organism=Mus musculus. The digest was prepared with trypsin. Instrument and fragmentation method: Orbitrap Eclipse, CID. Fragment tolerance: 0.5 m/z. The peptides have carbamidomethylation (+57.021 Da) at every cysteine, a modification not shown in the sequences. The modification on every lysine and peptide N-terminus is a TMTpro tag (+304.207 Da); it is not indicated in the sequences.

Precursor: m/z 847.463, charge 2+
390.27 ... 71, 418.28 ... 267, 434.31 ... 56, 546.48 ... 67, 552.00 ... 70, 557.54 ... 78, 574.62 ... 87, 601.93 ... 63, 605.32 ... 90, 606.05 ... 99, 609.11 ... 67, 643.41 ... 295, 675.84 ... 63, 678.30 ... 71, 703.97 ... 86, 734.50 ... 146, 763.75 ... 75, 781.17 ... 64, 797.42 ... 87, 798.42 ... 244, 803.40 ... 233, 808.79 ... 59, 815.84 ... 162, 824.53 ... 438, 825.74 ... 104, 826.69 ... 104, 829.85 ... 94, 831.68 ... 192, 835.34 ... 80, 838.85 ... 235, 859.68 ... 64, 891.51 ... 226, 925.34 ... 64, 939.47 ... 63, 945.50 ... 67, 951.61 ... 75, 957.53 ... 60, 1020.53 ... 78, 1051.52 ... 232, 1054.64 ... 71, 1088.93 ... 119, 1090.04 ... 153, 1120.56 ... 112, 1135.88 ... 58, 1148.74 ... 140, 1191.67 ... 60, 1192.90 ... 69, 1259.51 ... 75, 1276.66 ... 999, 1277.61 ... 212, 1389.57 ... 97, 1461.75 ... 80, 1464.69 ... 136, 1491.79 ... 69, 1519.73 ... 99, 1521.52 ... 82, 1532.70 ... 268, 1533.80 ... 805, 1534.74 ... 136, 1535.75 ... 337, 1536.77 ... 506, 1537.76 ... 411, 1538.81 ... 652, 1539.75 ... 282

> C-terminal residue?
R, that is, arginine.

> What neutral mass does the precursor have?
Multiplying (m/z − 1.00728) by 2 gives a neutral mass of 1692.911 Da.

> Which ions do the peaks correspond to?
y8: 891.51
y10 +T(+27.99)Q: 1148.74
y11 +Q: 1276.66
b1 +I: 418.28
b2 +Q: 546.48
b4 +T(+27.99)Q: 803.40
b6 +PG: 957.53
b7 +Y: 1120.56
b8 +A: 1191.67
b11 +NTL: 1519.73
b6-H2O: 939.47
a1: 390.27
a11: 1491.79
y11 iso1: 1277.61

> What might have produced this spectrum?
  IQT(+27.99)QPGYANTLR: 90%

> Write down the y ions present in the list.
y8, y10 and y11.